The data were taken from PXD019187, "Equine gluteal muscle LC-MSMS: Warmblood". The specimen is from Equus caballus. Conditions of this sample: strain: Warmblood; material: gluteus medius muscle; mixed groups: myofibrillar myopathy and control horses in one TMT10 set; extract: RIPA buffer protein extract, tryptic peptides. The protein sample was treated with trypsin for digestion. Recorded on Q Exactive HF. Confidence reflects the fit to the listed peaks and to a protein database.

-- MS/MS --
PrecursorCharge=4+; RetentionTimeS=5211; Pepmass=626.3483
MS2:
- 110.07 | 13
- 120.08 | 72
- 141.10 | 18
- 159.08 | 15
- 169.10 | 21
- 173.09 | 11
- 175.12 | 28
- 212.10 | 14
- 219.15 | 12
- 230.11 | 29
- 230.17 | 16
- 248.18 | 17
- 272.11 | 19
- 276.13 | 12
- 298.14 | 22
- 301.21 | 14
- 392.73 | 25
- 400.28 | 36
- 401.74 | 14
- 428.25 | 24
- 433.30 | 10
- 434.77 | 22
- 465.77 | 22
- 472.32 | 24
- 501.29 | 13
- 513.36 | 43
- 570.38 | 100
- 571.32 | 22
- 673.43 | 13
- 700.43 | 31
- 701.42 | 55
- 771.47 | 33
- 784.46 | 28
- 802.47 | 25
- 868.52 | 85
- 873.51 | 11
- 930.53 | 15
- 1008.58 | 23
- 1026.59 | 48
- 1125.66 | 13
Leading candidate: [+229.1629]-AVIGMTAGATGAFVGTPAEVALIR, 0.99
Modified residues: a TMT 6/10/11-plex tag on the N-terminus
Molecular formula: C109[13C]4H189N28[15N]O32S
Calculated mass: 2501.3879 Da
Precursor mass error: -9.5 ppm
Intensity explained: 82%
Backbone bonds with an ion: 15 of 23
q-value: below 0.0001
From protein: Mitochondrial 2-oxoglutarate/malate carrier protein (SLC25A11, A0A9L0RFG6)
Organism: Equus caballus
Precursor neutral mass: 2501.364 Da
Peak labels:
ion	m/z
y1+	175.12
y4+	472.32
y6+	700.43
y7+	771.47
y8+	868.52
y8++	434.77
y10+	1026.59
y11+	1125.66
b1+	301.21
b2+	400.28
b3+	513.36
b4+	570.38
b5+	701.42
b6+	802.47
b7+	873.51
b8+	930.53
y10-H2O+	1008.58
b6-H2O+	784.46
a5+	673.43
int. PA-CO	141.10
int. TG	159.08
int. PA	169.10
int. TA	173.09
int. TAG-H2O	212.10
int. TAG	230.11
int. GAF	276.13
int. PAE	298.14
immonium F	120.08
cleaved tag	230.17